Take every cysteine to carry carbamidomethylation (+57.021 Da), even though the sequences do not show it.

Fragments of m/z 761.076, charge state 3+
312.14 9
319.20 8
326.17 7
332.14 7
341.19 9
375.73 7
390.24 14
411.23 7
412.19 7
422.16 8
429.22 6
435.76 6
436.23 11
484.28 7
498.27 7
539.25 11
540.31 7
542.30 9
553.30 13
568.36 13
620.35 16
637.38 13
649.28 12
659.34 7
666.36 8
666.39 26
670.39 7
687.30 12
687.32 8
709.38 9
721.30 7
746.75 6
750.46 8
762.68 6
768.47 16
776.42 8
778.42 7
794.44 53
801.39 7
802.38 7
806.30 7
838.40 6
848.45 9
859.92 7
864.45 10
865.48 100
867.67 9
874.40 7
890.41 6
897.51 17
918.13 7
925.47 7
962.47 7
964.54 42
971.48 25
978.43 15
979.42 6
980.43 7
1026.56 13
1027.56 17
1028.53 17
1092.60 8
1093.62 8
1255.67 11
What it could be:
- IILPMTVEEYQVAQLYATAK (99%)
Mods: none | Molecular formula: C105H169N23O31S | Explained intensity: 55% | Cleavages seen: 13 of 19 | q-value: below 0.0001 | Neutral mass: 2280.206 Da | Residues the ladder does not order: P4-M5, T6-V7, T18-K20
Marked peaks: 319.20 = y3 | 390.24 = y4 | 422.16 = EEY internal | 429.22 = PMTV internal | 553.30 = y5 | 568.36 = b5 | 666.39 = y6 | 687.30 = PMTVEE internal | 750.46 = b7-H2O | 768.47 = b7 | 776.42 = y7-H2O | 794.44 = y7 | 848.45 = y8-NH3 | 865.48 = y8 | 897.51 = b8 | 962.47 = y17-H2O^2 | 964.54 = y9 | 971.48 = y17^2 | 1026.56 = b9 | 1027.56 = b9 iso1 | 1092.60 = y10 | 1255.67 = y11

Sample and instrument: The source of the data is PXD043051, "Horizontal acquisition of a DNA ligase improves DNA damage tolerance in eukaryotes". Sample: Adineta vaga. The protease used was trypsin. Analysis was carried out on timsTOF Pro.